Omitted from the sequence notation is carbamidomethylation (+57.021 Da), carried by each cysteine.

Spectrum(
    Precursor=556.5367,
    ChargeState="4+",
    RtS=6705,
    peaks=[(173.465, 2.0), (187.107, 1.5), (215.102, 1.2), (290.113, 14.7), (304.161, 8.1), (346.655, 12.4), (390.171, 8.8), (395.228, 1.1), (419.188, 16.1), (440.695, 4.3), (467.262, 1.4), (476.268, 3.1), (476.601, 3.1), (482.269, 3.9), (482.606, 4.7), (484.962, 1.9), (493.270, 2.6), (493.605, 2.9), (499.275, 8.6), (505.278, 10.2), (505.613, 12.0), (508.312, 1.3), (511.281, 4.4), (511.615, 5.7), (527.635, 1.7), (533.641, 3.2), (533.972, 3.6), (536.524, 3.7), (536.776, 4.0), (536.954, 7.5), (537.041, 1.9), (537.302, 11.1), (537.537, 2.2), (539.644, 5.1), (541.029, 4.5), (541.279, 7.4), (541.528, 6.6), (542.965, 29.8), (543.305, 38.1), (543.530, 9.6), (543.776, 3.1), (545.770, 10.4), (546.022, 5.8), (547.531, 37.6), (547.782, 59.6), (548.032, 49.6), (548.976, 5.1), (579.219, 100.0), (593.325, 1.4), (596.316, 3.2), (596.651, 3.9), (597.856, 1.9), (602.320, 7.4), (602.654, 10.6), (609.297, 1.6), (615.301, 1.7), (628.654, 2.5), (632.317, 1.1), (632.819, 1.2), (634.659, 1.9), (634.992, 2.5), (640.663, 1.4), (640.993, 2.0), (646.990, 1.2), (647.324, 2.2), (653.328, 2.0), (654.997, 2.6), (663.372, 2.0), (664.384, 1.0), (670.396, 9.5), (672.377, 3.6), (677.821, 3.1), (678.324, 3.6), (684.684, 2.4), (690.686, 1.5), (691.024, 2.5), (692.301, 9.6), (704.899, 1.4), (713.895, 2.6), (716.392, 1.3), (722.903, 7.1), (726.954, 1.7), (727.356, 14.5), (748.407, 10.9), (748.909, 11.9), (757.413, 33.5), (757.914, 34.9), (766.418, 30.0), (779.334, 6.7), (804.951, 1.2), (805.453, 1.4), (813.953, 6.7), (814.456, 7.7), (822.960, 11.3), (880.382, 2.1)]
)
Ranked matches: {"ELGLIRKPASFMTSICDER": "fairly confident, 90%"}
Modifications: only the fixed ones
Calculated mass: 2222.1188 Da
Intensity explained: 45%
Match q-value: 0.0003
From protein: ATP-citrate synthase (Acly, Q91V92)
Organism: Mus musculus
Stretches of unproven order: E1-M12, E18-R19
Annotated peaks: 304.161 y2; 419.188 y3; 579.219 y4; 290.113 y4 2+; 692.301 y5; 346.655 y5 2+; 779.334 y6; 390.171 y6 2+; 880.382 y7; 440.695 y7 2+; 672.377 b12 2+; 722.903 b13 2+; 482.269 b13 3+; 766.418 b14 2+; 511.281 b14 3+; 822.960 b15 2+; 548.976 b15 3+; 602.320 b16 3+; 640.663 b17 3+; 395.228 b4-H2O; 508.312 b5-H2O; 597.856 b11-H2O 2+; 663.372 b12-H2O 2+; 713.895 b13-H2O 2+; 757.413 b14-H2O 2+; 813.953 b15-H2O 2+; 482.606 b13 3+ isotope; 511.615 b14 3+ isotope; 602.654 b16 3+ isotope; 640.993 b17 3+ isotope; 757.914 b14-H2O 2+ isotope; 814.456 b15-H2O 2+ isotope

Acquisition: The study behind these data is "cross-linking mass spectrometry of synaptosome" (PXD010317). The origin of the sample is Mus musculus. Conditions of this sample: run type: fraction series; strain: C57BL/6; material: hippocampus; extract: synaptosome fraction; treatment: DSSO cross-linking; fraction: SCX fraction 19. Proteolysis was carried out with trypsin. Mass spectrometer LTQ Orbitrap Elite, fragmentation CID.